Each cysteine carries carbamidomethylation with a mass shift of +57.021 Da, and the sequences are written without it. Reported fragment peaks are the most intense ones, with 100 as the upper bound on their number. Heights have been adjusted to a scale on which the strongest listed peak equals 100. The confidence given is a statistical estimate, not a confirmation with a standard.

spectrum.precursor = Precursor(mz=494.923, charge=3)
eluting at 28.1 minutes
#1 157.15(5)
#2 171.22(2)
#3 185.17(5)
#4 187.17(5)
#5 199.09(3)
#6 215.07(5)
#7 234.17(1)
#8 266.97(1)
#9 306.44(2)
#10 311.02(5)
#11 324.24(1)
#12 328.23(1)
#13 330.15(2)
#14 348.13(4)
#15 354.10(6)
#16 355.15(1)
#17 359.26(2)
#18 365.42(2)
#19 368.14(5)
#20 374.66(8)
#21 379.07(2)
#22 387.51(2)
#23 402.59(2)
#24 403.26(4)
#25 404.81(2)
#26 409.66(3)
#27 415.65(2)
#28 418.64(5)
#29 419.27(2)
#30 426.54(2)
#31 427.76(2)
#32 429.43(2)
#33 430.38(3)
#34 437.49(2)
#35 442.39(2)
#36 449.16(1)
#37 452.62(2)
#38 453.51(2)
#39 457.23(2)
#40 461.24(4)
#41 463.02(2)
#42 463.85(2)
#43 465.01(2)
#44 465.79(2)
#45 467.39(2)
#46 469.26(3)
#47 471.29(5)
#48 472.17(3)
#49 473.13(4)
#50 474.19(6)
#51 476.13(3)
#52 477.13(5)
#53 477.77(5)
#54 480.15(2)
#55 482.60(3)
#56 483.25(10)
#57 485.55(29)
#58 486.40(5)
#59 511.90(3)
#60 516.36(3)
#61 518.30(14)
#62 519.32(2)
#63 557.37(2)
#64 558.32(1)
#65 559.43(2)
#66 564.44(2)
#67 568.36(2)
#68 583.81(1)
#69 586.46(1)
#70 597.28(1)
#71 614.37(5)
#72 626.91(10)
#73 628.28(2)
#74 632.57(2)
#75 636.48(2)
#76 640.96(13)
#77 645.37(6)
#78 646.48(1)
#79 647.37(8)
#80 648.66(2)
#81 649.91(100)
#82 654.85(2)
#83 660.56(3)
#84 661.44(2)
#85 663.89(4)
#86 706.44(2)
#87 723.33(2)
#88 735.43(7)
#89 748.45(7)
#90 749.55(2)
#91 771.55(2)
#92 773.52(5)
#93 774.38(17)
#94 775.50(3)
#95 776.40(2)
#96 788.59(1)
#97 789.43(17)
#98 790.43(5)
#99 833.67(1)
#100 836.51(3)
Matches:
- AIANHEVTEGINSK | 0.99
Molecular formula: C62H103N19O23
Share of listed intensity explained: 39%
Cleavages seen: 7 of 13
Stretches of unproven order: A1-I2, A3-E6, N12-K14
Matched peaks: y12^2 (649.91); y5 (518.30); y12-18^2 (640.96); b9^2 (483.25); y6 (647.37); y7 (748.45); b7 (735.43); a2 (157.15); b2 (185.17); y4 (461.24); y3 (348.13); b8 (836.51); b6 (636.48); y5 isotope (519.32); y7 isotope (749.55)

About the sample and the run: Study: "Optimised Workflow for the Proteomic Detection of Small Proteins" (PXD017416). The sample analysed here came from Bacillus subtilis subsp. subtilis str. 168. The sample: strain: 168 trp+; material: cells; extract: trypsin digest; method: LTQ Orbitrap Elite, CID. The protein sample was treated with trypsin for digestion. MS/MS fragmentation: CID. Fragments were measured at unit resolution, so match them within 0.5 m/z.